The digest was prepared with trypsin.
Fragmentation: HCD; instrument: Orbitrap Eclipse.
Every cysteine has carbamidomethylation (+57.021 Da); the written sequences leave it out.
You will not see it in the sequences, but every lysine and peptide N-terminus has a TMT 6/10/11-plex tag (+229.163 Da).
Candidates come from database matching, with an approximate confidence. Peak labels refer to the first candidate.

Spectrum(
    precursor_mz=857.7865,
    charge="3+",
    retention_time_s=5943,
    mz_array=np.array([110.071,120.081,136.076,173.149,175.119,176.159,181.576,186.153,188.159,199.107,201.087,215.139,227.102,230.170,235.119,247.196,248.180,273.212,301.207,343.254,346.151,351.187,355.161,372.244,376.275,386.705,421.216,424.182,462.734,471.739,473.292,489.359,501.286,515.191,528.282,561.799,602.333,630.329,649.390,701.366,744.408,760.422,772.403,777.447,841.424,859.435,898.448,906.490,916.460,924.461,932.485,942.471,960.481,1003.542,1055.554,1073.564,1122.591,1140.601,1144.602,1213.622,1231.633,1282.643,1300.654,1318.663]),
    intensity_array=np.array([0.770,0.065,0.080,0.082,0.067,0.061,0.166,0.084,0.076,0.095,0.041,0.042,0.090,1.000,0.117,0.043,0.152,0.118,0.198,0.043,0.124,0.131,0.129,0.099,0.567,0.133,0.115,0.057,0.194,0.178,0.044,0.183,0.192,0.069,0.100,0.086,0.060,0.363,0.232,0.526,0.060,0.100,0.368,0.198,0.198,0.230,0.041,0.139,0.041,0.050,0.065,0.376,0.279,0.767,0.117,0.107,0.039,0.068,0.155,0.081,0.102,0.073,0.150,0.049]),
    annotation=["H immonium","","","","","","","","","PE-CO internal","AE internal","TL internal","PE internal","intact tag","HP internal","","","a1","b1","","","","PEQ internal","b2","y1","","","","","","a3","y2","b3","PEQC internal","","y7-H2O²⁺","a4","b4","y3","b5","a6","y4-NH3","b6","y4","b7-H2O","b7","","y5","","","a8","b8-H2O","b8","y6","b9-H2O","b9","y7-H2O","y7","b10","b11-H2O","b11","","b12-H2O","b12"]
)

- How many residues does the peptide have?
  Peptide length = 20 residues.

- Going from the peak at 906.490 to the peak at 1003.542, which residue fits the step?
  Observed 97.052, residue mass 97.053, matched to proline (P).

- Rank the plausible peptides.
  AAEEAASTLASSIHPEQCIK (very high)

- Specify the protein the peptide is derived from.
  CLIP-associating protein 1 (Clasp1, Q80TV8), residues 1403 to 1422.

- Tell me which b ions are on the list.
  b1, b2, b3, b4, b5, b6, b7, b8, b9, b10, b11 and b12.